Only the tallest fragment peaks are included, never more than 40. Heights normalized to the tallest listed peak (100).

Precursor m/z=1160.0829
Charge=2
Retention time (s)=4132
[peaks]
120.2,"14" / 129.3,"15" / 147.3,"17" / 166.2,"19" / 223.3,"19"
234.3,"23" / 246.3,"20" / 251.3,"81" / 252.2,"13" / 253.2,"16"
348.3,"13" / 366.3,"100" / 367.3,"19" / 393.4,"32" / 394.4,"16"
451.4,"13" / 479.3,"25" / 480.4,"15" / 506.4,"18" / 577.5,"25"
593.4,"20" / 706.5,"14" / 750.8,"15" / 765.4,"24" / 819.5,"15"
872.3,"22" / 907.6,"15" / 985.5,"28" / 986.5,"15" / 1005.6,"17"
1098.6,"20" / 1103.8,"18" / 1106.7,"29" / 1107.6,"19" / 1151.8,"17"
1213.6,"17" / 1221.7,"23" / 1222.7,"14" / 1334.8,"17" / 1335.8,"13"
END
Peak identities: 147.3 -> y1 +K; 246.3 -> y2 +V; 393.4 -> y3 +F; 506.4 -> y4 +L; 577.5 -> y5 +A; 706.5 -> y6 +E; 819.5 -> y7 +L; 1005.6 -> y9 +GE; 1106.7 -> y10 +T; 1221.7 -> y11 +D; 1334.8 -> y12 +L; 1103.8 -> y20++; 251.3 -> b2 +LH; 366.3 -> b3 +D; 479.3 -> b4 +I; 593.4 -> b5 +N; 765.4 -> b7 +GD; 985.5 -> b9 +GY; 1098.6 -> b10 +L; 1213.6 -> b11 +D; 907.6 -> b17++; 129.3 -> y1-H2O; 234.3 -> b2-NH3; 348.3 -> b3-H2O; 223.3 -> a2; 451.4 -> a4; 120.2 -> imm F; 367.3 -> b3 isotope; 986.5 -> b9 isotope; 1107.6 -> y10 isotope; 1222.7 -> y11 isotope; 1335.8 -> y12 isotope
Potential peptides:
1. LHDINGDGYLDTGELEALFVK (prob. 0.99)
Mods: none
Chemical formula: C104H159N25O35
Calculated monoisotopic mass: 2318.1430 Da
Matched intensity: 85%
Bonds covered: 17 of 20
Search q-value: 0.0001
Protein's organism: Exaiptasia diaphana
Order not shown by the fragments: G6-D7, G8-Y9, G13-E14

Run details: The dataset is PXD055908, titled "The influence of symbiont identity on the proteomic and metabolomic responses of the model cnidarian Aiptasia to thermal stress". Biological source: Exaiptasia diaphana. Protease for the digest: trypsin. The instrument in this experiment was Orbitrap Fusion Lumos; ions were fragmented by HCD. Fragment m/z values are accurate only to about 0.5.